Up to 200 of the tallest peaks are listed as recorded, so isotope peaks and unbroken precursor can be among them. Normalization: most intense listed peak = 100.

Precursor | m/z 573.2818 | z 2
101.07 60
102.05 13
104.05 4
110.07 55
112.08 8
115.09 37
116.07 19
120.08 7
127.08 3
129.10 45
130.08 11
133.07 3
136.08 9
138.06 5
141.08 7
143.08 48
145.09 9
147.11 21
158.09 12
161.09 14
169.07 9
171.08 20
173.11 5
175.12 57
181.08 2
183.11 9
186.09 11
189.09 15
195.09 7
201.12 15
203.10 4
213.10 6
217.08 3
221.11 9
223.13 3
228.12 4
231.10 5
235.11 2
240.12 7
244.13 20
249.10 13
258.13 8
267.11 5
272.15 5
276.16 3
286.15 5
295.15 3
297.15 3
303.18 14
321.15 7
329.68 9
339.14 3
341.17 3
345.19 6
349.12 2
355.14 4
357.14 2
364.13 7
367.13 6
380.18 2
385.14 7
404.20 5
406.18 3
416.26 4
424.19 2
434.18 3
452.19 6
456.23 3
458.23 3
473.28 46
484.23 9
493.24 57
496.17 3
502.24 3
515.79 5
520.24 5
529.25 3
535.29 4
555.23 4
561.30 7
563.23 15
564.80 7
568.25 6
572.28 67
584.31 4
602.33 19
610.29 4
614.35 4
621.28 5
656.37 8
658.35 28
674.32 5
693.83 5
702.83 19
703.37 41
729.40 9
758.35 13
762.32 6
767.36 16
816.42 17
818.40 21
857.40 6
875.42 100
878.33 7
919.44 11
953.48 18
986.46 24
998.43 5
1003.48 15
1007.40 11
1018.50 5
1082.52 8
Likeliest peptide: AAQGDTEGLQR
Confidence: 99%
Modified residues: none
Formula: C45H76N16O19
Precursor error: +1.6 ppm
Intensity explained: 35%
Bond coverage: 8 of 10
Organism: Gallus gallus
Measured neutral mass: 1144.549 Da
Residues whose order the peaks leave open: L9-Q10
Annotation: 875.42 y8, 175.12 y1, 493.24 y9-H2O++, 143.08 b2, 473.28 y4, 703.37 y6, 115.09 a2, 986.46 y9-NH3, 818.40 y7, 602.33 y5, 1003.48 y9, 158.09 y1-NH3, 286.15 y2-NH3, 416.26 y3, 502.24 y9++, 529.25 y10-NH3++

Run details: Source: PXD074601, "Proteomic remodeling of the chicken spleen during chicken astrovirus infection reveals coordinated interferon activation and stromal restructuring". Organism of origin: Gallus gallus. Recorded for this sample: strain: specific-pathogen-free White Leghorn; material: spleen; time: 4 days post-infection. The enzyme used for digestion was trypsin. Instrument | Q Exactive.